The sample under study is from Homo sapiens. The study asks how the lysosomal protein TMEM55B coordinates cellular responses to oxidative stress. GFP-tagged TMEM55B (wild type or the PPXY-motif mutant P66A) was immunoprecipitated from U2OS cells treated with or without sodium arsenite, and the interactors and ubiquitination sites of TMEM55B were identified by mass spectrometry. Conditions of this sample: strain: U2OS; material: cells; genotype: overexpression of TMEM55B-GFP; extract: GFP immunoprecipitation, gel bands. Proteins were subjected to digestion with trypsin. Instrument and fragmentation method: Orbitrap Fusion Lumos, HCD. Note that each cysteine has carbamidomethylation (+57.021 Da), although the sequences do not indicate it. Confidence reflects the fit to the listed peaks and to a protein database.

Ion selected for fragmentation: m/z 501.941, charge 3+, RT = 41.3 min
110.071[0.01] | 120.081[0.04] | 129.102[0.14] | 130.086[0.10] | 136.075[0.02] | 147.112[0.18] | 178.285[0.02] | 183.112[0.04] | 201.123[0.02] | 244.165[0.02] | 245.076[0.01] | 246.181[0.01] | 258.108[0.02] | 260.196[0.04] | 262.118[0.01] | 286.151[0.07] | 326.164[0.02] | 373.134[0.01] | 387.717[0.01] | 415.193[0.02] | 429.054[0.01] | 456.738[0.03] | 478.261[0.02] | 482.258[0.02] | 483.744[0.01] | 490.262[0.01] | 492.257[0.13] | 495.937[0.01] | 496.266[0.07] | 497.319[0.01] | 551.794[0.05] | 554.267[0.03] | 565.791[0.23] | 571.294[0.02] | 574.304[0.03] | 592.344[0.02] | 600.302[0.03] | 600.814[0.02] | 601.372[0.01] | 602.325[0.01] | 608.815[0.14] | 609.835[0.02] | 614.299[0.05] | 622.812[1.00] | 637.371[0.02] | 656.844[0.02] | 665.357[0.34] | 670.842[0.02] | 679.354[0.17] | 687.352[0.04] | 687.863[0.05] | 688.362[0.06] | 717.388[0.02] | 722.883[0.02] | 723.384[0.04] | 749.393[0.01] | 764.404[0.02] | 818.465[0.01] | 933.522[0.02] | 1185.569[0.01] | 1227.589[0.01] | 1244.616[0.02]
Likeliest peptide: REERPLMAFNIK
Match probability: 0.99
Elemental formula: C66H110N20O18S; Calculated mass: 1502.8028 Da; Intensity explained: 78%
Fragment annotation: 622.812 [b10 2+] | 665.357 [y11-H2O 2+] | 565.791 [b9 2+] | 147.112 [y1] | 679.354 [b11 2+] | 129.102 [y1-H2O] | 492.257 [b8 2+] | 130.086 [y1-NH3] | 286.151 [b2] | 496.266 [p-NH3 3+] | 614.299 [b10-NH3 2+] | 260.196 [y2] | 723.384 [y6] | 120.081 [imm F] | 456.738 [b7 2+] | 554.267 [b4-NH3] | 933.522 [y8] | 764.404 [b6-NH3] | 415.193 [b3] | 670.842 [b11-NH3 2+] | 1244.616 [b10] | 326.164 [b5-NH3 2+] | 609.835 [y10 2+] | 592.344 [y5] | 571.294 [b4] | 495.937 [p-H2O 3+] | 483.744 [b8-NH3 2+] | 1227.589 [b10-NH3] | 262.118 [internal FN]